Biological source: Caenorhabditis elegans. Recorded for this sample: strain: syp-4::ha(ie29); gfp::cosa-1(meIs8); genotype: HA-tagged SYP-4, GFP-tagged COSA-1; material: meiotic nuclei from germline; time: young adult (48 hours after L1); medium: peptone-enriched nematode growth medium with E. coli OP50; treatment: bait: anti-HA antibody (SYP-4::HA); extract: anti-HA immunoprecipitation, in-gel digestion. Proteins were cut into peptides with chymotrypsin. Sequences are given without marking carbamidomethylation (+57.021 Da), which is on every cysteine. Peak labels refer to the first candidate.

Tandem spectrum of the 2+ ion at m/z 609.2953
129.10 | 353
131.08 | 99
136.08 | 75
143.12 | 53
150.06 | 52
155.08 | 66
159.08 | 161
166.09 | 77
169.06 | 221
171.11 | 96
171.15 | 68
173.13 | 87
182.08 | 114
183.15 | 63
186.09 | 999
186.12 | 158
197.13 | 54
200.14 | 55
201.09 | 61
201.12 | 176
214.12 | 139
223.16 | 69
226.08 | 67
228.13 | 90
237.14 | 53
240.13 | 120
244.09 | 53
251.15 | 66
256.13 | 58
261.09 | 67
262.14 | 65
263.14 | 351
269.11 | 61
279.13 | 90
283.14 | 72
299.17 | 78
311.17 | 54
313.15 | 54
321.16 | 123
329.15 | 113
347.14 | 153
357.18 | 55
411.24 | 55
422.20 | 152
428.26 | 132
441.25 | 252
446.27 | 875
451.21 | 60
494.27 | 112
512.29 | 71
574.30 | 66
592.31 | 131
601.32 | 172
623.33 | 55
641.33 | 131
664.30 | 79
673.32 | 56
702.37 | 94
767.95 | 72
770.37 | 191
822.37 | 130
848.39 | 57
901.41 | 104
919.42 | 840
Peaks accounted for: {"150.06": "y_1 +M", "664.30": "y_6", "822.37": "y_8 +GT", "919.42": "y_9 +P", "186.09": "b_2 +GQ", "299.17": "b_3 +L", "261.09": "y_2-H2O", "901.41": "y_9-H2O", "451.21": "y_9-H2O²⁺", "169.06": "b_2-NH3", "256.13": "int(PGT)", "313.15": "int(PGTG)", "441.25": "int(PGTGK)", "512.29": "int(PGTGKA)"}
Suggested sequence: GQLPGTGKAEEM
Reliability: 0.90
PTMs: none | Bonds covered: 5 of 11 | Neutral mass: 1216.576 Da | Order taken from the database: G1-Q2, G5-T6, G7-E11